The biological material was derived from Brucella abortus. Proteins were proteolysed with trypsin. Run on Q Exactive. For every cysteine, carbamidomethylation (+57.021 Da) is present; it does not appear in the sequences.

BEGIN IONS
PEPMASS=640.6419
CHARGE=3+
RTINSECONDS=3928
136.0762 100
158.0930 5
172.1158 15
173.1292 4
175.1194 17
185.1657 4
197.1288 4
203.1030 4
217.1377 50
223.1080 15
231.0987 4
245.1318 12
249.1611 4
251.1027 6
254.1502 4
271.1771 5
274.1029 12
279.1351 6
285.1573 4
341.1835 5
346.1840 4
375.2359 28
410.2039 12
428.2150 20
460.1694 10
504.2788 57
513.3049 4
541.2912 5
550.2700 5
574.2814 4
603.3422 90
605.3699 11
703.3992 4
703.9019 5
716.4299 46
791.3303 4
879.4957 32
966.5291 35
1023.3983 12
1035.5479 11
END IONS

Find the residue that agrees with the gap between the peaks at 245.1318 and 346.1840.
It works out to 101.0522, which fits threonine (T) (residue mass 101.0477).

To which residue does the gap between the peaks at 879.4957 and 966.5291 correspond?
With a residue mass of 87.0320, serine (S) matches the gap of 87.0334.

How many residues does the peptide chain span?
17 residues in total.

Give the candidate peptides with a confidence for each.
MITGDADSYSYLVESIR
Conf.: very strong

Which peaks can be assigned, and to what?
136.0762 [imm(Y)] | 158.0930 [y1-NH3] | 175.1194 [y1] | 217.1377 [a2] | 223.1080 [SY-CO internal] | 245.1318 [b2] | 251.1027 [SY internal] | 271.1771 [y2-NH3] | 274.1029 [TGD internal] | 346.1840 [b3] | 375.2359 [y3] | 504.2788 [y4] | 603.3422 [y5] | 716.4299 [y6] | 791.3303 [b8] | 879.4957 [y7] | 966.5291 [y8] | 1023.3983 [b10-H2O]